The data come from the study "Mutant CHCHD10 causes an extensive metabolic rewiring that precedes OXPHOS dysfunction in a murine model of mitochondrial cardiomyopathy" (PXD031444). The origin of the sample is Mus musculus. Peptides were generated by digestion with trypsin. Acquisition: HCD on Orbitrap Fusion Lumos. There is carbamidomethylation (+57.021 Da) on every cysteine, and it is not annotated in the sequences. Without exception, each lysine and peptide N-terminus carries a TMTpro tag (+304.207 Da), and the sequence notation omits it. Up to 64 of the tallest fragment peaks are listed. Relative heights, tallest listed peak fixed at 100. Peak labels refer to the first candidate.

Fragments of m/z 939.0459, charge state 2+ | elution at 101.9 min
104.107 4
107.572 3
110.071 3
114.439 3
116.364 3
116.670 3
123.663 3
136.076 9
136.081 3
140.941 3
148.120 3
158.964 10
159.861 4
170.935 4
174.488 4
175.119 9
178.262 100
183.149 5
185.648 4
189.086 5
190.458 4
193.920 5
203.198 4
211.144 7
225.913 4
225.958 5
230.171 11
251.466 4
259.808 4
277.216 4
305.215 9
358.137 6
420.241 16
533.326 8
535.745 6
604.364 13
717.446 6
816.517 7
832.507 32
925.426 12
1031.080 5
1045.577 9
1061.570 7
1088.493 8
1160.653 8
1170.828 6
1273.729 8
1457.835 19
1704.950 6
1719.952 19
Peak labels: 832.507 y7 | 1457.835 y13 | 420.241 b1 | 604.364 b3 | 1045.577 b7 | 175.119 y1 | 305.215 whole tag | 1273.729 y11 | 533.326 b2 | 1160.653 y10 | 1061.570 y9 | 816.517 b5 | 358.137 internal NDQ | 717.446 b4
Sequence: DLALVNDQLLGFVR
Confidence: 99%
Runners-up: none in contention
Elemental formula: C79[13C]7H142N20[15N]2O24
Calculated mass: 1876.0743 Da
Error: +1.6 ppm
Explained intensity: 35%
Bonds covered: 7 of 13
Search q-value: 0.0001
Neutral mass: 1876.077 Da
Residues the ladder does not order: N6-D7, Q8-V13